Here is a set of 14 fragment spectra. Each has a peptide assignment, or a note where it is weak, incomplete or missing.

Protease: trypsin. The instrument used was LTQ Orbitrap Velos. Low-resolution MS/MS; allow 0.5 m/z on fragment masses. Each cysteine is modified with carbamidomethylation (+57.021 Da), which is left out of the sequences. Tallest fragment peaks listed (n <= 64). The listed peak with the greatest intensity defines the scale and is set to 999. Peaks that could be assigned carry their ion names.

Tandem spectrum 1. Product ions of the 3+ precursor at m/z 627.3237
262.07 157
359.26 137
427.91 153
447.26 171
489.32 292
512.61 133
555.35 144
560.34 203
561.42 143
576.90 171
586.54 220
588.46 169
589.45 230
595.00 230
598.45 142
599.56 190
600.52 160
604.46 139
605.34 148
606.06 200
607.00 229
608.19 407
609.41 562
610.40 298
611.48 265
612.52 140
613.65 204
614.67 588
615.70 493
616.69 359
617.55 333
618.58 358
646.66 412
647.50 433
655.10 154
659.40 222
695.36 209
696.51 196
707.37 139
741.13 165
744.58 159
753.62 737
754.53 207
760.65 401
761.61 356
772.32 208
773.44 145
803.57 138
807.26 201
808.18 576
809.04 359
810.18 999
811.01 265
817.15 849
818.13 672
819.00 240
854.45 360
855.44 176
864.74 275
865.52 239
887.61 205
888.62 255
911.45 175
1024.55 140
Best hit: unassigned

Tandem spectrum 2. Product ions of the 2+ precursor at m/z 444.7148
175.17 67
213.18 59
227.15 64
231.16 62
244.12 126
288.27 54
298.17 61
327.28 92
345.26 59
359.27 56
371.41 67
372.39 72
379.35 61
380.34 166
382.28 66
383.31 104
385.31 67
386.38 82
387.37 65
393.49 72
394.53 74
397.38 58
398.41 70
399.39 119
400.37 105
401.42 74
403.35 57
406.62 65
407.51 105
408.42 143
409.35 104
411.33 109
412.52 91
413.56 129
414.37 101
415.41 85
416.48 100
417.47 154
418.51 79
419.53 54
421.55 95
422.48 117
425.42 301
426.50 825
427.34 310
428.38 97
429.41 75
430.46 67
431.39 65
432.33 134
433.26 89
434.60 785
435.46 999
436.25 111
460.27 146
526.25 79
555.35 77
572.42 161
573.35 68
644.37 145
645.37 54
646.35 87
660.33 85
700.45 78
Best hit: not identified

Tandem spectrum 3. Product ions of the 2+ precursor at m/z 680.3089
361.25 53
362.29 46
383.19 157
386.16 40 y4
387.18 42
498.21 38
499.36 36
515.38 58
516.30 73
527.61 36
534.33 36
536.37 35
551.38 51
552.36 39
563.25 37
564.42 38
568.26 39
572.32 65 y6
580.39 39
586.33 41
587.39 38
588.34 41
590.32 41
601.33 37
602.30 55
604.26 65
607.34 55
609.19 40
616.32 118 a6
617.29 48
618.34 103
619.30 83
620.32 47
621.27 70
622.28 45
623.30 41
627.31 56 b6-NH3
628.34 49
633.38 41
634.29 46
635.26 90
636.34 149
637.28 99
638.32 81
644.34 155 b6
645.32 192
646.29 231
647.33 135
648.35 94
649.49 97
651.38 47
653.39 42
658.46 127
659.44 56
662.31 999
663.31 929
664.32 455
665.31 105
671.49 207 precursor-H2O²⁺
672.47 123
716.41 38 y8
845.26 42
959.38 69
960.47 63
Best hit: GDDNKNSGDAPAAK
Probability correct: 0.30

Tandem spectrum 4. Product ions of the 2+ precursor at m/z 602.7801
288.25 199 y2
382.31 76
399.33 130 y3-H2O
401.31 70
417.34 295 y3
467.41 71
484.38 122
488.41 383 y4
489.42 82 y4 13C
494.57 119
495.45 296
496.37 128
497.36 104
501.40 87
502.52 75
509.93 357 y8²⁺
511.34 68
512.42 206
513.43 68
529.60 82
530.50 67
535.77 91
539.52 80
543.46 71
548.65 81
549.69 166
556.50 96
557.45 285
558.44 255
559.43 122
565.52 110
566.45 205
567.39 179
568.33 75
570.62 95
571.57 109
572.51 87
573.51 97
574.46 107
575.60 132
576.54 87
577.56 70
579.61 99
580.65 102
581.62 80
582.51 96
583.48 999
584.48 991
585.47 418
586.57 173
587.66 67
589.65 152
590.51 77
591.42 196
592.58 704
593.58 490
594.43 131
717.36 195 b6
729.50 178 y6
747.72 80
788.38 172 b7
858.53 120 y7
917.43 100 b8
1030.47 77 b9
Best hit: ADCEQLAELR
Probability correct: 0.95

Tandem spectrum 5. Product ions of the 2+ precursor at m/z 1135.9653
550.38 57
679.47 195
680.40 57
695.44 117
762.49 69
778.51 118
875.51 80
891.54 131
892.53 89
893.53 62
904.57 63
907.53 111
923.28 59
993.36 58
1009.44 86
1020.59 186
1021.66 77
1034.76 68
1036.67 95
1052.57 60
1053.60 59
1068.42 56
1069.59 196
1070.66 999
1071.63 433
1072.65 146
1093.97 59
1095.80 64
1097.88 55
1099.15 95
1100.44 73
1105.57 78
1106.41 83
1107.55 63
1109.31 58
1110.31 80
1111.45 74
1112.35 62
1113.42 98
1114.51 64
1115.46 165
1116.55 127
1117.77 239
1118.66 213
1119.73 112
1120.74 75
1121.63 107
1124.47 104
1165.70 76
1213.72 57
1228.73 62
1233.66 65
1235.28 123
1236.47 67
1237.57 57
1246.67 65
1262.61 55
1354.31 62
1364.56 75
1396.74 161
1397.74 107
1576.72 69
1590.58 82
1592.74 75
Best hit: unknown

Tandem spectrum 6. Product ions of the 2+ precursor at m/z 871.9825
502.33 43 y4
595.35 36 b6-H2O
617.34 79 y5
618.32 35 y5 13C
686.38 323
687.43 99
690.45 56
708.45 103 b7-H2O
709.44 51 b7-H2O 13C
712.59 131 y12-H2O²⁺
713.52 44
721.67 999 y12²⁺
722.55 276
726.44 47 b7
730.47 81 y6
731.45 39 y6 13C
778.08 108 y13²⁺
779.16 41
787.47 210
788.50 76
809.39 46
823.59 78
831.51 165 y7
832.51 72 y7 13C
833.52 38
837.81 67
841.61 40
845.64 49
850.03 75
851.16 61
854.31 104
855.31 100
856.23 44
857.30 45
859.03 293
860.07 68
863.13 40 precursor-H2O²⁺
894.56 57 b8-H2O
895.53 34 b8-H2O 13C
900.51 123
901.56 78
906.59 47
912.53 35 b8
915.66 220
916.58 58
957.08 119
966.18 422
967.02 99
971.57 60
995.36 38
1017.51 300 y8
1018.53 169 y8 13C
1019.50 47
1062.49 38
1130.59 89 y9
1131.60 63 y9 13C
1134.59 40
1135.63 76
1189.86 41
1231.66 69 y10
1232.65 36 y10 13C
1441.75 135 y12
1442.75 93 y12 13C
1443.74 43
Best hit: STIPLTLWTLDDLVR
Probability correct: 0.99

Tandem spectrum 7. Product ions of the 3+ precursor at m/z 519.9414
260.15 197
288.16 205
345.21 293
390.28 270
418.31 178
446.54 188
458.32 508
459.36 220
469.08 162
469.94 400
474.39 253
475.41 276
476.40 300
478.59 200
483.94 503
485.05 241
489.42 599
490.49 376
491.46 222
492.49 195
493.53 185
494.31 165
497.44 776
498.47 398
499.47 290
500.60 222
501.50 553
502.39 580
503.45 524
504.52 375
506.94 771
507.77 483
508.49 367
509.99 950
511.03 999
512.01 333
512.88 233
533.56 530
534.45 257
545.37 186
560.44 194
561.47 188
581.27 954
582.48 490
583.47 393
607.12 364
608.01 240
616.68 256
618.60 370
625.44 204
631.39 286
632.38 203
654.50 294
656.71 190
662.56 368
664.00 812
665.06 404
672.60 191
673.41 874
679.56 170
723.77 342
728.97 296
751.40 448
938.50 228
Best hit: unidentified

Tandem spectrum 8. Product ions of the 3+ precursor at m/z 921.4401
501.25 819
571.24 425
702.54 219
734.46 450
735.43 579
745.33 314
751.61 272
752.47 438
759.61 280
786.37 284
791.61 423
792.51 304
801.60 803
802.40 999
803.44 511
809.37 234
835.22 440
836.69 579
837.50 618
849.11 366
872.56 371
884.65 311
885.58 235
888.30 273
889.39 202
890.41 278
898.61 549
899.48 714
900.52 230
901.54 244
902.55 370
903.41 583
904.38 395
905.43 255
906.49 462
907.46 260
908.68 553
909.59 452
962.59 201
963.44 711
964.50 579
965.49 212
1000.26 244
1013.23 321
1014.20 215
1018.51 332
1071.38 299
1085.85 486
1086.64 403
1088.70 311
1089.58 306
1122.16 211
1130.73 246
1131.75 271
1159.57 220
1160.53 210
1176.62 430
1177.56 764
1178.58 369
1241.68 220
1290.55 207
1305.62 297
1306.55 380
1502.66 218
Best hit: not identified

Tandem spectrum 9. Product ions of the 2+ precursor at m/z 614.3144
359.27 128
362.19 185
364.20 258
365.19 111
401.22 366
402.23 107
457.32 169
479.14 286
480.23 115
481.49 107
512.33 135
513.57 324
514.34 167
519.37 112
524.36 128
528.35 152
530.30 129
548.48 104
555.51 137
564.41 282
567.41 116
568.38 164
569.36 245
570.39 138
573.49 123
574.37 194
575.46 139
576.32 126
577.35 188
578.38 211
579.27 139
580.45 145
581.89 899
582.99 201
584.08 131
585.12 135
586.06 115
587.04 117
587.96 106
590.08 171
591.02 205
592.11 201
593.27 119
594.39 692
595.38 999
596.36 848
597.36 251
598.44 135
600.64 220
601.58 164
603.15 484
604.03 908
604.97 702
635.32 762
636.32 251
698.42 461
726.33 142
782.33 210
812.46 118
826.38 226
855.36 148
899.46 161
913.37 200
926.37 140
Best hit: unidentified

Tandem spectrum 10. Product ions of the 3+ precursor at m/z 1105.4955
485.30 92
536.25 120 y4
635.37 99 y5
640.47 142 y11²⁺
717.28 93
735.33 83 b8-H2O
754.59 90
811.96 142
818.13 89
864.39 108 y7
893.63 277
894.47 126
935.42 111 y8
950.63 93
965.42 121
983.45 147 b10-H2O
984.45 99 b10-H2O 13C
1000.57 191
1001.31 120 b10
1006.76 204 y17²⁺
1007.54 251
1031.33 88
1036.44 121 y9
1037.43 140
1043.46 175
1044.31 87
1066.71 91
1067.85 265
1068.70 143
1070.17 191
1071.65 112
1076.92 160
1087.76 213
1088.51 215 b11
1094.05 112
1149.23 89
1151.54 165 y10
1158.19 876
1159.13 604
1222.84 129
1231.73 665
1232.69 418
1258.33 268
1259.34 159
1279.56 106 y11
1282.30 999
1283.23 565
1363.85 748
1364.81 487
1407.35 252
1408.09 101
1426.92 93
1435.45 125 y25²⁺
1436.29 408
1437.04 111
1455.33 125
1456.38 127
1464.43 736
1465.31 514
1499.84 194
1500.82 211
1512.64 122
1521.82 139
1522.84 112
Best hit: STEAGGSYTFSSQNIYDQVKDTANDVFDVR
Probability correct: 0.90

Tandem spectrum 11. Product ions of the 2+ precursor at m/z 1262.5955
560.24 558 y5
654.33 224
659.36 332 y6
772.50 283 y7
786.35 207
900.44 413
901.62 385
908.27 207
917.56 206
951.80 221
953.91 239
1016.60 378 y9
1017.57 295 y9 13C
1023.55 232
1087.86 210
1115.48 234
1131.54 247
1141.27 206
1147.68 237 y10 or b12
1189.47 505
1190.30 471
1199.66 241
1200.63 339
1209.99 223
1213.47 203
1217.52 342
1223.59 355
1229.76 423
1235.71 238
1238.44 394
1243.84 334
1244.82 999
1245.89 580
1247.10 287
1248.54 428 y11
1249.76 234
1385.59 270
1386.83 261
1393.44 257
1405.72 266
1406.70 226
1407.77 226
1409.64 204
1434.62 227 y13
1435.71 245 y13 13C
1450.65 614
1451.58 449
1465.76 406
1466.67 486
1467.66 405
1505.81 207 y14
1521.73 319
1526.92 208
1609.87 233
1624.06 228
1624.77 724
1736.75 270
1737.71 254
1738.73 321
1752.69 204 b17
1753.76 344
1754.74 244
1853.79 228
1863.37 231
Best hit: VDMGSTLVESAGETMDEIVNAVTR
Probability correct: 0.90

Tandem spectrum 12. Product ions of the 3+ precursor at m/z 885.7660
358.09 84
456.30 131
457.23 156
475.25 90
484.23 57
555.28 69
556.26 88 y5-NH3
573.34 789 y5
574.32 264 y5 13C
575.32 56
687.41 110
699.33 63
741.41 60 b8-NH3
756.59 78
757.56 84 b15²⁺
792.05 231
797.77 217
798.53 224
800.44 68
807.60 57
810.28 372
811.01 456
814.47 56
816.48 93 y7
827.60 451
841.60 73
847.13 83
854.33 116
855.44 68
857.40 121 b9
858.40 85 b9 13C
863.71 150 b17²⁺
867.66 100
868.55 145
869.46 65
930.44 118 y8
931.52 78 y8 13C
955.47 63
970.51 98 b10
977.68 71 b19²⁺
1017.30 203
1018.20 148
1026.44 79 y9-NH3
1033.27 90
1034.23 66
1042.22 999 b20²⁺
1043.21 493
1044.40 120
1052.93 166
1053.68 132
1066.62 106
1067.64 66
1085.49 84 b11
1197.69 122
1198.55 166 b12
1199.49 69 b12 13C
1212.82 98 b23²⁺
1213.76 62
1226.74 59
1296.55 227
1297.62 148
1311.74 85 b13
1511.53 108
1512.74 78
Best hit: AGSNNQEGVLDIIDSVLNNEPPFNV
Probability correct: 0.90

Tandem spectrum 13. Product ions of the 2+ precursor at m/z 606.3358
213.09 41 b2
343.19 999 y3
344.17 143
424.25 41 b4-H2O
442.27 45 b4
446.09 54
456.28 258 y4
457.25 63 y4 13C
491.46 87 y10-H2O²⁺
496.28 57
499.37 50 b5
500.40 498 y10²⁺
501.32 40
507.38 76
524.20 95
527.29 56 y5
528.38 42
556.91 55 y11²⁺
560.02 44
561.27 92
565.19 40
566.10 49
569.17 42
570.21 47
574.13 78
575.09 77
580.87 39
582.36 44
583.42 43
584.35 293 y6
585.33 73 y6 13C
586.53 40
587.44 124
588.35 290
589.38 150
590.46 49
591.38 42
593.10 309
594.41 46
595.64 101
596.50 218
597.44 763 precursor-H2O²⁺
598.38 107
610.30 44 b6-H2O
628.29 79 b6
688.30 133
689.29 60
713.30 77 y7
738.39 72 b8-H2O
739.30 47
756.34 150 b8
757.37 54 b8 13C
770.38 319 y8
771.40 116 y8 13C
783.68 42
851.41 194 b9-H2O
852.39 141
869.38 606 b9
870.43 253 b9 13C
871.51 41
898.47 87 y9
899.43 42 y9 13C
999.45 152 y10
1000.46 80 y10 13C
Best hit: VLTQGEGAIPAR
Probability correct: 0.65
Other candidates: VITQGEGAIPAR, 0.30

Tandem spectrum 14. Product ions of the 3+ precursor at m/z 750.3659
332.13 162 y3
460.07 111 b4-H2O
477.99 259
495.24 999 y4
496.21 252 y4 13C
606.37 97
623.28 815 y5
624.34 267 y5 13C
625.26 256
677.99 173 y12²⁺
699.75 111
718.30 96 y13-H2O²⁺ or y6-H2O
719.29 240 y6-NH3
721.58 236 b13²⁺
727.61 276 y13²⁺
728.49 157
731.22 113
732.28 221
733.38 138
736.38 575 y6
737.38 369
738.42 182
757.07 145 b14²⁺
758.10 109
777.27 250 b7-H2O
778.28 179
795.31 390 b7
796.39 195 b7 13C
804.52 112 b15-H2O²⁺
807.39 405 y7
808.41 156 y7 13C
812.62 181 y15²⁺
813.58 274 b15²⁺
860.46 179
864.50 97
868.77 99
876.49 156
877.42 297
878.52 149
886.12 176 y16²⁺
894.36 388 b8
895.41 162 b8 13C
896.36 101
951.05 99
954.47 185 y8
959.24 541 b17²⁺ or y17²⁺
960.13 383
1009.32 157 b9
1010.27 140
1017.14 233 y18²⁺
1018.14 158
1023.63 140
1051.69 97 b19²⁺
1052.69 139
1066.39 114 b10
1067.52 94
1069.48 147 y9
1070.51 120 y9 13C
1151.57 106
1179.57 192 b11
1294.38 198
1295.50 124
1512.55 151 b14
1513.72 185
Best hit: NTDFFGLVDGLDFALQYQGK with an M+1 precursor
Probability correct: 0.90